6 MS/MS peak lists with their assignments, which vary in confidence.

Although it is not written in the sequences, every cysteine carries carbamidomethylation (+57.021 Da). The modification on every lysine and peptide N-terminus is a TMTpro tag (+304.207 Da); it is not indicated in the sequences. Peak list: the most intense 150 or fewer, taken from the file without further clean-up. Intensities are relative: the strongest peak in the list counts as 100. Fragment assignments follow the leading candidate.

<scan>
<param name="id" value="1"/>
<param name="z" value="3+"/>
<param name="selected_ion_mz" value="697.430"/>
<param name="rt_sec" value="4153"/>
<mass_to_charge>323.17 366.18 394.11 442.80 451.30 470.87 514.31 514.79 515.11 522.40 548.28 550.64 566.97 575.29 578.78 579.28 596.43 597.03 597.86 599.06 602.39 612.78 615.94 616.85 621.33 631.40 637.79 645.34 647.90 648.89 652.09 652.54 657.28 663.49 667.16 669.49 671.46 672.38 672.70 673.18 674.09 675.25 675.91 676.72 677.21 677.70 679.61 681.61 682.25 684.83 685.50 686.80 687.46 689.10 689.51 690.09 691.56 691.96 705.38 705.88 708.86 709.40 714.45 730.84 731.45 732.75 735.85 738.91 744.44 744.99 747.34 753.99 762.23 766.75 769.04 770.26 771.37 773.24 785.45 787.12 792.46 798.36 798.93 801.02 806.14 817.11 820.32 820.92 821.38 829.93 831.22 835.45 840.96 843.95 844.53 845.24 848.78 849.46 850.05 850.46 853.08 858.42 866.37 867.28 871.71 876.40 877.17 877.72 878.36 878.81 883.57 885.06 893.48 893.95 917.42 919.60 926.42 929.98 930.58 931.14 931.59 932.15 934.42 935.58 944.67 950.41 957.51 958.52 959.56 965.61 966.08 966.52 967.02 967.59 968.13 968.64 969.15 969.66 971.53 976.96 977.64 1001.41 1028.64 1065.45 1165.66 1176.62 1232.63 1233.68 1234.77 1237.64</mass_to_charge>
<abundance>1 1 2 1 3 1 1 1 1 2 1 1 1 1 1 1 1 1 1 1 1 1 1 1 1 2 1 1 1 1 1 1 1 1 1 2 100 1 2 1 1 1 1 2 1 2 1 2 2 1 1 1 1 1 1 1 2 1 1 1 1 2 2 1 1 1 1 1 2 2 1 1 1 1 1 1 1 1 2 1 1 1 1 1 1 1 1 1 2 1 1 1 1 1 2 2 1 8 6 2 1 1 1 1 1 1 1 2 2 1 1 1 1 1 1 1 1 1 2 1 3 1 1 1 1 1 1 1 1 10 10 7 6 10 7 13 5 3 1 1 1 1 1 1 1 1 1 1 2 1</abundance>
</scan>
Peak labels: 451.30: y1
Top hit: VNIFGVESGKK
ID confidence: 30%
Close rivals: something unlisted [70%]

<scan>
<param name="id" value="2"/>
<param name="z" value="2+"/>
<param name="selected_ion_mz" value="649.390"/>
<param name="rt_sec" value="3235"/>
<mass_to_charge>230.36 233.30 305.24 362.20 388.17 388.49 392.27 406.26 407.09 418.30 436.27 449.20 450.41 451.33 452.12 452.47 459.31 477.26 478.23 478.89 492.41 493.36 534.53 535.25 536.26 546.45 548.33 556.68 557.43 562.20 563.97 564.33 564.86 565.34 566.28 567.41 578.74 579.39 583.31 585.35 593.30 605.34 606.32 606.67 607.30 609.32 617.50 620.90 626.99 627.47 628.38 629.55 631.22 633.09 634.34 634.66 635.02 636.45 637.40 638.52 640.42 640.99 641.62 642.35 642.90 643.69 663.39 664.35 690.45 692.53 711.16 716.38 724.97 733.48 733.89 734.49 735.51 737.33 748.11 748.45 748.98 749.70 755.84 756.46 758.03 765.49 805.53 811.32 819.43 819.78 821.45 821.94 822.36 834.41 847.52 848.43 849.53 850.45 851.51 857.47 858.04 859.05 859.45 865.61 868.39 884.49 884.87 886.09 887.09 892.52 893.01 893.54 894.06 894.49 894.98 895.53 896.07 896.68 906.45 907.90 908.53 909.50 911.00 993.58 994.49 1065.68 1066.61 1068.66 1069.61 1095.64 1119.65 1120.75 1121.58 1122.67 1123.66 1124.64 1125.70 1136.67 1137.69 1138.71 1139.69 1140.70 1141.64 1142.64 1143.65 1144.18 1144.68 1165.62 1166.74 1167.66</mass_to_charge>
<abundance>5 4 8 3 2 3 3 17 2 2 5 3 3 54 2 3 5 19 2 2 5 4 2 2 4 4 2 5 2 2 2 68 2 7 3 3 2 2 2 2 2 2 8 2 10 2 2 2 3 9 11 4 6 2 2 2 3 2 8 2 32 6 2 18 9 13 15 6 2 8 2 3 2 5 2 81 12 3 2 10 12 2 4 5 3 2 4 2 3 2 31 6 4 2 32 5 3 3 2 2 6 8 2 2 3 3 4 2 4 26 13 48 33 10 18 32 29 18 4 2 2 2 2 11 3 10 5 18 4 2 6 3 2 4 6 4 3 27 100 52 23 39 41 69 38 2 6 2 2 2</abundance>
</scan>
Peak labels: none
Top hit: no reliable match

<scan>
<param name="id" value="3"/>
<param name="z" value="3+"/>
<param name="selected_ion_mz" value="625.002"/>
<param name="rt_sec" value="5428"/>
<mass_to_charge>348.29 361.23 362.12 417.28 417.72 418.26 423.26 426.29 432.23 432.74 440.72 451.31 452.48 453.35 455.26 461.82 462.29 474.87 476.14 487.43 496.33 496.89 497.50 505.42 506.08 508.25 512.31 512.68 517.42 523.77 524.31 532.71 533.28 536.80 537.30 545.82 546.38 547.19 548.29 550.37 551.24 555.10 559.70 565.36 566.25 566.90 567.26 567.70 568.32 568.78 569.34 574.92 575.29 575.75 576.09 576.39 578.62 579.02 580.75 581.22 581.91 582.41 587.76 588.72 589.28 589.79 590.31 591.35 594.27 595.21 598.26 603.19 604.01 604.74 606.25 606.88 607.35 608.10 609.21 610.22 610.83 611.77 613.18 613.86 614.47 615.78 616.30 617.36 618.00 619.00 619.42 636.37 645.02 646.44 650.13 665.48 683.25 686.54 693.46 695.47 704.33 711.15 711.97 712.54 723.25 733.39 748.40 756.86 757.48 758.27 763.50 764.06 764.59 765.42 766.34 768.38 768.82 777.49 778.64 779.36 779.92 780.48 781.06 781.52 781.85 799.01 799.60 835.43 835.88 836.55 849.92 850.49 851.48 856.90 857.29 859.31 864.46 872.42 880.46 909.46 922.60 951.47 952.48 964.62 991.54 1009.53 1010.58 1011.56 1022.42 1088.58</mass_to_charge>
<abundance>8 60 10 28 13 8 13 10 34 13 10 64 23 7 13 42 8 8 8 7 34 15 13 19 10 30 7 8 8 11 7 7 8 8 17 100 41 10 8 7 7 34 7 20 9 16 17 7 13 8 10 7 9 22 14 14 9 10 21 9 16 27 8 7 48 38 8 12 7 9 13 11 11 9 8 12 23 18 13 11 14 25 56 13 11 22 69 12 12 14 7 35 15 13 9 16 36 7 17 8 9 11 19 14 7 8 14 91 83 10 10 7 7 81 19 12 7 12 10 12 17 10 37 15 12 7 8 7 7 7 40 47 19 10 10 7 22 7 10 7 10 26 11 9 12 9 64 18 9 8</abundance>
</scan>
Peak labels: 361.23: y2, 508.25: y3, 636.37: y4, 765.42: y5, 864.46: y6, 432.74: y6(2+), 951.47: y7, 546.38: b2, 922.60: b6, 461.82: b6(2+), 1009.53: b7, 505.42: b7(2+), 555.10: b8(2+), 683.25: b10(2+), 756.86: b11(2+), 849.92: b12(2+), 496.33: b7-H2O(2+), 545.82: b8-H2O(2+), 362.12: y2 iso1, 547.19: b2 iso1, 766.34: y5 iso1, 952.48: y7 iso1
Top hit: QIGTFASVEQFWR
ID confidence: 98%
Modifications: only the fixed ones

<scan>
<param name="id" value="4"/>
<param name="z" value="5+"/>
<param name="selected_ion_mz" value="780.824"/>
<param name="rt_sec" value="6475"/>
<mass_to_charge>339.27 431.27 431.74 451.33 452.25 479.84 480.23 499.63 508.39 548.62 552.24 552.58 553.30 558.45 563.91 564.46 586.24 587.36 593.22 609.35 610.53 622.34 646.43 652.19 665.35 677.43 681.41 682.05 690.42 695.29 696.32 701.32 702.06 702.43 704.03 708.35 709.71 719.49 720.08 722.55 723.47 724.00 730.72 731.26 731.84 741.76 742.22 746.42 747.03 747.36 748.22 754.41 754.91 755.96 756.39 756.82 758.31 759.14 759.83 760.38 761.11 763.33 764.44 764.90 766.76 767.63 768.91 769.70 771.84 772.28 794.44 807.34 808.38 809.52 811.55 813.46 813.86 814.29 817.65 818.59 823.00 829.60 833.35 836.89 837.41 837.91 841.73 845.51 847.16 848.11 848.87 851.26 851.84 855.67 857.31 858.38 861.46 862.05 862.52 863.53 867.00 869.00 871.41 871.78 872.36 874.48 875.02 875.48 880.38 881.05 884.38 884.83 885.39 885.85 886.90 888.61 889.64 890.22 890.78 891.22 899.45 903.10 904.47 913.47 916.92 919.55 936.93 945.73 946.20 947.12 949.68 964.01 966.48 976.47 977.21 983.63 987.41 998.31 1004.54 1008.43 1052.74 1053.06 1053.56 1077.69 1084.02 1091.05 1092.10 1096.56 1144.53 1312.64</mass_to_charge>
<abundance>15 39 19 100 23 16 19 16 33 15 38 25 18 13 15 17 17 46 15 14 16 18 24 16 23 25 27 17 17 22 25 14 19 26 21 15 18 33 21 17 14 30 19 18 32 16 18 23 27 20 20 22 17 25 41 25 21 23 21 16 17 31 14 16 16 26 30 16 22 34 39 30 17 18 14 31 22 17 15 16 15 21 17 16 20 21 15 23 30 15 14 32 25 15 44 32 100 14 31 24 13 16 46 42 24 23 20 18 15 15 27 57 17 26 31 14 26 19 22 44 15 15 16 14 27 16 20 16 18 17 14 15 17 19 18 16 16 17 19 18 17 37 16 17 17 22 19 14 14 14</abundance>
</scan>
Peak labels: none
Top hit: unassigned

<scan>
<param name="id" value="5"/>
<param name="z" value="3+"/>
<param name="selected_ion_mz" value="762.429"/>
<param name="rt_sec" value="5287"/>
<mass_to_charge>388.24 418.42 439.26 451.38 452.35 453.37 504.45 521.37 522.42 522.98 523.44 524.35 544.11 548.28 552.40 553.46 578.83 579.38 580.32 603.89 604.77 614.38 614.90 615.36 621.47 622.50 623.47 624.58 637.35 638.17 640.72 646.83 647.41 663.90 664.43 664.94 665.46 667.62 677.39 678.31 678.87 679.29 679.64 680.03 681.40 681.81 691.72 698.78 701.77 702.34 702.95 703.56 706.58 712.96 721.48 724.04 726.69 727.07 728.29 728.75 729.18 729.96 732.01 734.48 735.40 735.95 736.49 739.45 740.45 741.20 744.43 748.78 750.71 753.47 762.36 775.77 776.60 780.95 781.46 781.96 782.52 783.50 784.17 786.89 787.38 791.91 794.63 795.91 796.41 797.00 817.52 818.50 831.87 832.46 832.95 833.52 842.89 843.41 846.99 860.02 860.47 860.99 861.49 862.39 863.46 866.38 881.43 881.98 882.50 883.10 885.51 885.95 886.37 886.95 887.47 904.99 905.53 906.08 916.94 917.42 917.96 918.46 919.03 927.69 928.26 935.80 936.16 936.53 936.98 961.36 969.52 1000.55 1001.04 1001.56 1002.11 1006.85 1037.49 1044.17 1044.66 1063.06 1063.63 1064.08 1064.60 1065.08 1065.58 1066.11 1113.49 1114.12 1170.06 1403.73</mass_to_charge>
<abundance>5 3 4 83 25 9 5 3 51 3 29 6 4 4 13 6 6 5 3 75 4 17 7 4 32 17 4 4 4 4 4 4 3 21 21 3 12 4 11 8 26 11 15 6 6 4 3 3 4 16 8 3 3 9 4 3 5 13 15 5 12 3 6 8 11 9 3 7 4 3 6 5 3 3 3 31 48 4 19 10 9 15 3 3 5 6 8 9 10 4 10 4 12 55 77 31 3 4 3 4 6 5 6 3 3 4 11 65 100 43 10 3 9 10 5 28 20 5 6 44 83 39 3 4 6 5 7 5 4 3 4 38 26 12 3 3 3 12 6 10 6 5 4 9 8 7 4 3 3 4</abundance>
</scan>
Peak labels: 451.38: y1, 522.42: y2, 621.47: y3, 776.60: y11(2+), 734.48: b3, 881.43: b4, 832.95: b11(2+), 882.50: b12(2+), 917.96: b13(2+), 452.35: y1 iso1, 622.50: y3 iso1
Top hit: CIRFNPDATVWVAK
ID confidence: 45%
Close rivals: something unlisted [55%]

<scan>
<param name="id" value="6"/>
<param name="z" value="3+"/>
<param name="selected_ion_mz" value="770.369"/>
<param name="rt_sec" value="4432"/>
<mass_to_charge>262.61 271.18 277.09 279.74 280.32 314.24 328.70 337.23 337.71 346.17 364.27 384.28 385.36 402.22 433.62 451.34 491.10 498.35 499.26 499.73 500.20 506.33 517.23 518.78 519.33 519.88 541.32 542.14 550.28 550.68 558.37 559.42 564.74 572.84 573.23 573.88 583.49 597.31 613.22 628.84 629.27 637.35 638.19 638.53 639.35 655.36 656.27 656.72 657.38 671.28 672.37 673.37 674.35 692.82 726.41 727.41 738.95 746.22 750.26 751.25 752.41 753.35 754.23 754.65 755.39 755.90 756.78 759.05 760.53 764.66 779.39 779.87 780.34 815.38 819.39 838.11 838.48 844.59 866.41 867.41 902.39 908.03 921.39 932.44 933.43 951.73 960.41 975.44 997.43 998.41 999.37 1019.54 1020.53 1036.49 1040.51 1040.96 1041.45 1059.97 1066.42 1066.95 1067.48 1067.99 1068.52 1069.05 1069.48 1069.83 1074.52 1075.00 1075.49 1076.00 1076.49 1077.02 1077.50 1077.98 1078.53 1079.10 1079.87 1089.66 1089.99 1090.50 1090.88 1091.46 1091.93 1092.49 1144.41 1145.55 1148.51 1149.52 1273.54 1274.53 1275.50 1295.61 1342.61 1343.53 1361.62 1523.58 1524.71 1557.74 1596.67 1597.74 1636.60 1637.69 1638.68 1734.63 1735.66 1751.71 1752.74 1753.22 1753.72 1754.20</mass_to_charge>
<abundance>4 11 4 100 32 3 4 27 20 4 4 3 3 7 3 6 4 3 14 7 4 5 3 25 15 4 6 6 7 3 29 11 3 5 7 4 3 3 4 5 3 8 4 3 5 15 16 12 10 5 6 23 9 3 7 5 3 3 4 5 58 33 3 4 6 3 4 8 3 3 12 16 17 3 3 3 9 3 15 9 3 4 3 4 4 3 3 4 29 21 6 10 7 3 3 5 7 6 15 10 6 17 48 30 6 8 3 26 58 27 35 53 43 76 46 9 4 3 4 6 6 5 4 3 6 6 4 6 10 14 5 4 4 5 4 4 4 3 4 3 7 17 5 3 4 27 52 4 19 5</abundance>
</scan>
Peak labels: none
Top hit: no confident match

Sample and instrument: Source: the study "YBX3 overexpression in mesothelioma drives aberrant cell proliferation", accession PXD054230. In terms of species, the sample is from Homo sapiens. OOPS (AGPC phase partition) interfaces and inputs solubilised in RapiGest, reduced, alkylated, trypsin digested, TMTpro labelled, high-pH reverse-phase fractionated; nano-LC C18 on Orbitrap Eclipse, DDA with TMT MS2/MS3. Conditions of this sample: material: cultured cells; mixed conditions: mesothelioma patient-derived cell lines 7T, 8T, 13T and healthy primary control cells. The proteins underwent trypsin digestion. Fragmentation used: CID. Fragment masses are of low resolution, good to about 0.5 m/z.